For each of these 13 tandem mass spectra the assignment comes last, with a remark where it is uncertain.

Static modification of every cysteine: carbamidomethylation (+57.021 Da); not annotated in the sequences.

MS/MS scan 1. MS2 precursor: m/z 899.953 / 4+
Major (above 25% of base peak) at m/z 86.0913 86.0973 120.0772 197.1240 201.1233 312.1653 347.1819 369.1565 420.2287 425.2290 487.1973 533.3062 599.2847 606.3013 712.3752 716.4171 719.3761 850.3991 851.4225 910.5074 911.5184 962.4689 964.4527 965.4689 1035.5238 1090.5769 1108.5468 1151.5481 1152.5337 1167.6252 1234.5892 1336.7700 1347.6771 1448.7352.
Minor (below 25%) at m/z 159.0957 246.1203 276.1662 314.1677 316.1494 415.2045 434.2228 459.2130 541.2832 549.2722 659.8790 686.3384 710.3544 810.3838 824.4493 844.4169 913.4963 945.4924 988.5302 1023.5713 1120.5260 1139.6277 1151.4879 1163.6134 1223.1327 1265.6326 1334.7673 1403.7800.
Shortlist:
* EKEERPPELPLLSEQLSLDELWDMLGECLK, probability 0.60
What each peak is: 86.0973 is imm(L/I), 420.2287 is y3+, 549.2722 is y4+, 606.3013 is y5+, 719.3761 is y6+, 824.4493 is b14++, 988.5302 is b17++, 1108.5468 is b9+

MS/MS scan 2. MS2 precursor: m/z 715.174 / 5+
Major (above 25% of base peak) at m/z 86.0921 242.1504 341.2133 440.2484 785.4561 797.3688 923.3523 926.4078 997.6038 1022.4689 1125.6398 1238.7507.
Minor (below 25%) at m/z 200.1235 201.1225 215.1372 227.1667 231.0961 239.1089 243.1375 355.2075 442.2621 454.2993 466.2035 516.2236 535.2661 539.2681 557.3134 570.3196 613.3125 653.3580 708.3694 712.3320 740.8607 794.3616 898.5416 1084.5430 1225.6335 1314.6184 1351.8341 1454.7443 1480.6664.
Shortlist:
* IQVLTDKIDVLLQQIEELGSEGKVEEAQGMMK, probability 0.90
Molecular formula: C154H263N39O53S2 | Bonds covered: 11 of 31
What each peak is: 215.1372 is internal LT, 242.1504 is b2+, 341.2133 is b3+, 454.2993 is b4+, 653.3580 is b6-NH3+, 712.3320 is y13++, 794.3616 is y7+, 797.3688 is y15++, 1022.4689 is y9+, 1125.6398 is b10+, 1238.7507 is b11+, 1351.8341 is b12+, 1480.6664 is y14+

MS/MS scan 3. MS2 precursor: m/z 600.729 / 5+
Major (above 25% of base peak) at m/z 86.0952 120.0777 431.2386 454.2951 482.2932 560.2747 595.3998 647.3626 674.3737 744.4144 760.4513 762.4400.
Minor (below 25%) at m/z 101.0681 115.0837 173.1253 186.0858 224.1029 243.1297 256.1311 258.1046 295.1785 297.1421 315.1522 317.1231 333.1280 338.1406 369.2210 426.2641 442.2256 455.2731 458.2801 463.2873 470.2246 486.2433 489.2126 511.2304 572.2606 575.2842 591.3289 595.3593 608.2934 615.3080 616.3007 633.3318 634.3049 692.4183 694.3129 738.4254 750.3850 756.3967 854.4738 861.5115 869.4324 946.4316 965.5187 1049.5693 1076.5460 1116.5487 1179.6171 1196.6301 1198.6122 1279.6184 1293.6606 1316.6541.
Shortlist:
* LPSALLPQAPGSVLFQSPFSTVALDTSKK, probability 0.90
Molecular formula: C138H223N33O41 | Bonds covered: 7 of 28
What each peak is: 86.0952 is imm(L/I), 256.1311 is internal PSA, 463.2873 is y4+, 482.2932 is b5+, 647.3626 is y12++, 674.3737 is y6-NH3+, 744.4144 is y7-H2O+, 762.4400 is y7+, 861.5115 is y8+, 1049.5693 is y10+, 1179.6171 is y11-NH3+, 1196.6301 is y11+

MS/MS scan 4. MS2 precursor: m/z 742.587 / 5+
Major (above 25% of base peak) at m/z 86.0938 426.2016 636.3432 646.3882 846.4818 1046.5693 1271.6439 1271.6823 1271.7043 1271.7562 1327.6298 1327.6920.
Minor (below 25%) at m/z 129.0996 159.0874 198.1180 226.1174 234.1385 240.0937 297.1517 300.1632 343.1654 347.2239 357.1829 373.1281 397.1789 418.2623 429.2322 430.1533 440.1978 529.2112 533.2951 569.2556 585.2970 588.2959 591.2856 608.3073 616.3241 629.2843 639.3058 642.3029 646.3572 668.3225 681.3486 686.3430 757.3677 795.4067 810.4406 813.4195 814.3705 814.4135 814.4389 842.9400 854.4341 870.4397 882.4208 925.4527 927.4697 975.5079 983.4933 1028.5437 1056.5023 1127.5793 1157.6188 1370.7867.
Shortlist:
* KLGGDNTQLEAAEWLGLLGDEQVPQAESILDALSK, probability 0.90
Molecular formula: C162H262N42O57 | Bonds covered: 14 of 34
What each peak is: 86.0938 is imm(L/I), 347.2239 is y3+, 418.2623 is y4+, 429.2322 is internal SILD, 430.1533 is internal GDEQ, 533.2951 is y5+, 585.2970 is b6+, 591.2856 is b12-NH3++, 636.3432 is y12++, 646.3882 is y6+, 686.3430 is b7+, 757.3677 is b14++, 814.4135 is b8+, 814.4389 is y15++, 846.4818 is y8+, 975.5079 is b19-NH3++, 1028.5437 is y10-H2O+, 1046.5693 is y10+, 1127.5793 is b11+, 1157.6188 is y11-NH3+, 1271.6823 is y12+, 1327.6298 is b13+

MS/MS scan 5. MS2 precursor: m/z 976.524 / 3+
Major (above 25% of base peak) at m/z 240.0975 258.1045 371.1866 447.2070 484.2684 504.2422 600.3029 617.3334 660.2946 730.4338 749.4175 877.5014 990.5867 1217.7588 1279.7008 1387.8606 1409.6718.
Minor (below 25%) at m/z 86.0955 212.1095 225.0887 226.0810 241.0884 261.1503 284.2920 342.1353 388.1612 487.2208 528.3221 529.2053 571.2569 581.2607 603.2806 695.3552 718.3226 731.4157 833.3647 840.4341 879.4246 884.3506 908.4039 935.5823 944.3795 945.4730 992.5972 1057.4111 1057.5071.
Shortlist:
* EQLPESAYMHQLLGLNLLFLLSQNR, probability 0.90
Molecular formula: C132H211N35O38S | Bonds covered: 6 of 24
What each peak is: 86.0955 is imm(L/I), 240.0975 is b2-H2O+, 258.1045 is b2+, 371.1866 is b3+, 487.2208 is y4-NH3+, 600.3029 is y5-NH3+, 617.3334 is y5+, 730.4338 is y6+, 877.5014 is y7+, 990.5867 is y8+, 1409.6718 is b12-H2O+

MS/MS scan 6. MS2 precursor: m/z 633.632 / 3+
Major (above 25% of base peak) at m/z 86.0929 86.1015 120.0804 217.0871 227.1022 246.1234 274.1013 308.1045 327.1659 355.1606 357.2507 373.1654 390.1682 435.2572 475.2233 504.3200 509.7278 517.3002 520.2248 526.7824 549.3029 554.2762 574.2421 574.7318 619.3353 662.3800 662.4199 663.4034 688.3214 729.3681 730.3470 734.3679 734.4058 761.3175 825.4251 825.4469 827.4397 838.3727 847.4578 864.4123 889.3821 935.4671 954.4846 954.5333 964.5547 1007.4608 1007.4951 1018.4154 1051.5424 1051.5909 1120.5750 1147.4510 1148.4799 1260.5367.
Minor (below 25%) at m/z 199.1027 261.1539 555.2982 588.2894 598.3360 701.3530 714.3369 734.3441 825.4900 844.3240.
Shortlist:
* VDSAVFCLCLDDFPIK, probability 0.99
Molecular formula: C85H131N19O26S2 | Bonds covered: 9 of 15
What each peak is: 120.0804 is imm(F), 355.1606 is b4-H2O+, 357.2507 is y3+, 373.1654 is b4+, 504.3200 is y4+, 619.3353 is y5+, 714.3369 is y11++, 734.3679 is y6+, 761.3175 is b7-H2O+, 847.4578 is y7+, 1007.4951 is y8+, 1120.5750 is y9+

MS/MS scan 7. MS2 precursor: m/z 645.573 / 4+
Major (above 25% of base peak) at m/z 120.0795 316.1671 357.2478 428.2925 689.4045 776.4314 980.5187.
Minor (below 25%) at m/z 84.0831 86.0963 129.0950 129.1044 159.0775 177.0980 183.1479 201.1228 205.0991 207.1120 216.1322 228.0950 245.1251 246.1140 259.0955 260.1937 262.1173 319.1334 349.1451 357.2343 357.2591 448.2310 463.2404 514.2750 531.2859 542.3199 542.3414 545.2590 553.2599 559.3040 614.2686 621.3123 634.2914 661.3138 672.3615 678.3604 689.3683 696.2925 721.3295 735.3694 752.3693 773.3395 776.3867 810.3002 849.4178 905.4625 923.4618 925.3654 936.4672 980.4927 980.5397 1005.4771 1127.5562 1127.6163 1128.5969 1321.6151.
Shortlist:
* SKPFAFGNSSATGSLFGFSFNAPLK, probability 0.99
Molecular formula: C121H175N29O34 | Bonds covered: 13 of 24
What each peak is: 86.0963 is imm(L/I), 120.0795 is imm(F), 159.0775 is internal SA, 201.1228 is internal SL, 216.1322 is b2+, 245.1251 is internal PF, 260.1937 is y2+, 262.1173 is internal FN, 357.2478 is y3+, 428.2925 is y4+, 514.2750 is b5-NH3+, 531.2859 is b5+, 542.3199 is y5+, 634.2914 is internal PFAFGN, 661.3138 is b14-H2O++, 672.3615 is y6-NH3+, 678.3604 is b6+, 689.4045 is y6+, 735.3694 is b7+, 776.4314 is y7+, 849.4178 is b8+, 936.4672 is b9+, 980.5187 is y9+, 1005.4771 is b10-H2O+, 1321.6151 is b14-H2O+

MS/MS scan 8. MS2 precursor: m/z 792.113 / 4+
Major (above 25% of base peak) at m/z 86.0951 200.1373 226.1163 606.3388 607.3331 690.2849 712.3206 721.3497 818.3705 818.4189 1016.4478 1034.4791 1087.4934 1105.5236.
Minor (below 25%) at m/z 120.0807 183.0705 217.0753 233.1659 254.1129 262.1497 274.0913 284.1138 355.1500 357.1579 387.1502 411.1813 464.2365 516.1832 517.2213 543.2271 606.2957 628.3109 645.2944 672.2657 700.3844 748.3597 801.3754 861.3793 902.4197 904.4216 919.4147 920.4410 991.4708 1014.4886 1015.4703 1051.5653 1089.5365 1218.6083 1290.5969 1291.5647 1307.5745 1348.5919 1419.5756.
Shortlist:
* (ac)-ASADELTFHEFEEATNLLADTPDAATTSR, probability 0.60
What each peak is: 86.0951 is imm(L/I), 120.0807 is imm(F), 254.1129 is b3-H2O+, 262.1497 is y2+, 387.1502 is b4+, 712.3206 is b7-H2O+, 721.3497 is y7+, 801.3754 is y8-NH3+, 902.4197 is y9-NH3+, 1016.4478 is y10-H2O+, 1034.4791 is y10+, 1087.4934 is y11-H2O+, 1105.5236 is y11+, 1218.6083 is y12+, 1307.5745 is b24-NH3++

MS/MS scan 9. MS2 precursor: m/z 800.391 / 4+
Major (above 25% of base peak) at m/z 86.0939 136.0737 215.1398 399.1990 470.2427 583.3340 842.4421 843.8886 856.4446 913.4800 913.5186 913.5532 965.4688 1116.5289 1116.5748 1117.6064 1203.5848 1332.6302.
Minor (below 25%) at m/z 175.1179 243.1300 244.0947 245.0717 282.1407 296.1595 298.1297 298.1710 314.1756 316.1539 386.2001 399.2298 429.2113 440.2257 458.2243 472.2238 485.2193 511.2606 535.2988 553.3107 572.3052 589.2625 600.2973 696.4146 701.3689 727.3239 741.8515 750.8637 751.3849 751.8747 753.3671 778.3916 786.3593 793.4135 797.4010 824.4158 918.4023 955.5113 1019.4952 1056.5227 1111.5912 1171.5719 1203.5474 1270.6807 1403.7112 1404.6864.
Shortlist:
* EIAGSLEAALTDVLEDAPAESPYCLLASHR, probability 0.99
Molecular formula: C138H220N36O49S | Bonds covered: 17 of 29
What each peak is: 86.0939 is imm(L/I), 136.0737 is imm(Y), 175.1179 is y1+, 215.1398 is a2+, 243.1300 is b2+, 296.1595 is b3-H2O+, 314.1756 is b3+, 458.2243 is b5+, 470.2427 is y4+, 583.3340 is y5+, 696.4146 is y6+, 741.8515 is y13-H2O++, 750.8637 is y13++, 753.3671 is b8-H2O+, 824.4158 is b9-H2O+, 842.4421 is b9+, 843.8886 is y15++, 856.4446 is y7+, 955.5113 is b10+, 1019.4952 is y8+, 1116.5748 is y9+, 1171.5719 is b12+, 1203.5848 is y10+, 1332.6302 is y11+

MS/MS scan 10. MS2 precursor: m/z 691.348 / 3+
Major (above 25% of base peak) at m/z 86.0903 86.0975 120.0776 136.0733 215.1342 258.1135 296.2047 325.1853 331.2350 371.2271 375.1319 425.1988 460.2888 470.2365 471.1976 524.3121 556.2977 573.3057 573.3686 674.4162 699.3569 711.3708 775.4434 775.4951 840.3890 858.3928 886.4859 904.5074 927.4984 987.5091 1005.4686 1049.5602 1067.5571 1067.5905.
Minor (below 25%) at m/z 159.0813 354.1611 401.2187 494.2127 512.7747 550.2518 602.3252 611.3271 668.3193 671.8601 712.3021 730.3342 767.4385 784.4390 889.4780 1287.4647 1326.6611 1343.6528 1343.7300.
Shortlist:
* QMDLLQEFYETTLEALK, probability 0.99
Molecular formula: C93H146N20O31S | Bonds covered: 9 of 16
What each peak is: 86.0975 is imm(L/I), 136.0733 is imm(Y), 331.2350 is y3+, 375.1319 is b3+, 471.1976 is b4-NH3+, 573.3686 is y5+, 674.4162 is y6+, 775.4434 is y7+, 840.3890 is b7-H2O+, 858.3928 is b7+, 886.4859 is y8-H2O+, 904.5074 is y8+, 1005.4686 is b8+, 1049.5602 is y9-H2O+, 1067.5571 is y9+, 1326.6611 is y11-NH3+, 1343.6528 is y11+

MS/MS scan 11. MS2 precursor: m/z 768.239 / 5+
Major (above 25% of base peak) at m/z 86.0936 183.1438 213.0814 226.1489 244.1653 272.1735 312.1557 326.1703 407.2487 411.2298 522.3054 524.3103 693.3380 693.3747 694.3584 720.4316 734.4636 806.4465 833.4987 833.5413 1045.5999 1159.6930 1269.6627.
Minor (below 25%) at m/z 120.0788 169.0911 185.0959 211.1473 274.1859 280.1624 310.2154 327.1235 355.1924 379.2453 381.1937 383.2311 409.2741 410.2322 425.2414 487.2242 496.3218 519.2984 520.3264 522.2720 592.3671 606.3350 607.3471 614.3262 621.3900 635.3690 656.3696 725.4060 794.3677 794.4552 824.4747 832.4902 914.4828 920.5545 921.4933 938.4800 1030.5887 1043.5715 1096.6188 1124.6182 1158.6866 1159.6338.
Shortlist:
* VPDVLPVLPDLPLPAIQANYRPLPSLELISSFQPK, probability 0.90
Molecular formula: C181H290N42O49 | Bonds covered: 13 of 34
What each peak is: 86.0936 is imm(L/I), 120.0788 is imm(F), 244.1653 is y2+, 310.2154 is internal VLP, 312.1557 is b3+, 326.1703 is internal LPD, 355.1924 is y3-NH3+, 383.2311 is a4+, 411.2298 is b4+, 425.2414 is internal PDVL, 519.2984 is y4+, 524.3103 is b5+, 606.3350 is y5+, 693.3747 is y6+, 720.4316 is b7+, 806.4465 is y7+, 833.4987 is b8+, 1030.5887 is y18++, 1045.5999 is b10+, 1158.6866 is b11+

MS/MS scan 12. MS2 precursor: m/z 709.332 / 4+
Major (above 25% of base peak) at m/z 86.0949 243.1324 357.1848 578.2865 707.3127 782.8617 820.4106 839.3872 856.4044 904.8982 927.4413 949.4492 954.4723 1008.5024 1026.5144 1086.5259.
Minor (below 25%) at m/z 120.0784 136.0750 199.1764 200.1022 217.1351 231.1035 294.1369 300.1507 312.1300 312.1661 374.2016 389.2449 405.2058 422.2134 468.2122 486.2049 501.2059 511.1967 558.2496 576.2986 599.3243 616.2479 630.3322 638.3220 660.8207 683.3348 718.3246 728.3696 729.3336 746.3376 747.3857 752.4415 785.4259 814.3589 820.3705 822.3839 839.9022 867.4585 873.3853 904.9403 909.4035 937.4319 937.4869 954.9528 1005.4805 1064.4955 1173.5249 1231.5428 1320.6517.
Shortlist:
* IGGELEEQAVMLEDFSHELESTQSR, probability 0.99
Molecular formula: C119H188N32O46S | Bonds covered: 12 of 24
What each peak is: 86.0949 is imm(L/I), 120.0784 is imm(F), 200.1022 is internal QA, 243.1324 is internal EL, 501.2059 is internal FSHE, 578.2865 is y5+, 660.8207 is y11++, 718.3246 is y12++, 782.8617 is y13++, 820.4106 is y7+, 839.3872 is y14++, 856.4044 is b8+, 904.8982 is y15++, 927.4413 is b9+, 949.4492 is y8+, 1008.5024 is b10-H2O+, 1026.5144 is b10+, 1064.4955 is b19++, 1086.5259 is y9+

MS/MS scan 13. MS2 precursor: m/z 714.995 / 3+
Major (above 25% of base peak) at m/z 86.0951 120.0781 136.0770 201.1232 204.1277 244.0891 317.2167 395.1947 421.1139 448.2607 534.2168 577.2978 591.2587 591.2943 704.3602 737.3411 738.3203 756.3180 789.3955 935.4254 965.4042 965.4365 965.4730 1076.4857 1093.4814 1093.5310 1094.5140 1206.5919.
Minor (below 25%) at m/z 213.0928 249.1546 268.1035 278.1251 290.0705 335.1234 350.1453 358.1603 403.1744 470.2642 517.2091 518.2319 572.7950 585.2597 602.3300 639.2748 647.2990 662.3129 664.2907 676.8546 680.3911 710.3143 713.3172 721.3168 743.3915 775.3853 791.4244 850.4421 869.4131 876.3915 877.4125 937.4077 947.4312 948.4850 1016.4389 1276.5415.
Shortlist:
* ETVNGSWYIQDLCEMLGK, probability 0.90
Molecular formula: C93H143N23O31S2 | Bonds covered: 7 of 17
What each peak is: 86.0951 is imm(L/I), 136.0770 is imm(Y), 317.2167 is y3+, 448.2607 is y4+, 470.2642 is internal IQDL, 517.2091 is internal QDLC, 577.2978 is y5+, 591.2943 is internal WYIQ, 737.3411 is y6+, 756.3180 is b7-H2O+, 937.4077 is b8+, 947.4312 is y8-H2O+, 965.4365 is y8+, 1076.4857 is y9-NH3+, 1093.4814 is y9+, 1206.5919 is y10+, 1276.5415 is b11-NH3+

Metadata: organism=Homo sapiens. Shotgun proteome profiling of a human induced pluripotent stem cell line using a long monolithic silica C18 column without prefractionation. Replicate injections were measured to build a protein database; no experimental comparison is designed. Tryptic peptides from 4 µg cell lysate, injected onto 2 m monolithic silica C18 capillary column (100 µm i.d.), 8 h gradient at 500 nL/min, TripleTOF 5600. Proteolytic enzyme: trypsin. Acquisition was done on TripleTOF 5600.